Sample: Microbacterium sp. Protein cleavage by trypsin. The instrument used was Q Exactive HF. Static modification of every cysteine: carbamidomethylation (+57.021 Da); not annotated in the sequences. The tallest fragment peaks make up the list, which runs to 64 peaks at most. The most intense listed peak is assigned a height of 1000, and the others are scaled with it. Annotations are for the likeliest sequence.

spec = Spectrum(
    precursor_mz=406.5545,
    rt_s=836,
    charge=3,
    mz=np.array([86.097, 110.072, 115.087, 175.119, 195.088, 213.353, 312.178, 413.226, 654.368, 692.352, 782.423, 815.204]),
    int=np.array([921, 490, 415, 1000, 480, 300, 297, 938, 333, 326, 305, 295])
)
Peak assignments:
86.097,imm L/I
110.072,imm H
115.087,a2
175.119,y1
195.088,internal GH
312.178,y2
413.226,y3
654.368,y6
692.352,b8
782.423,y7
Proposed sequence: AAGHVQGALTHR (99%)
Modifications: none | Elemental formula: C51H84N20O15 | Precursor error: -0.7 ppm | Explained intensity: 90% | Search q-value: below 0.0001 | From protein: Helix-turn-helix domain-containing protein (NMQ05_12465, A0ACD4B2Q4) | Position in protein: 168-179 | Neutral mass: 1216.642 Da | Order taken from the database: A1-V5, G7-A8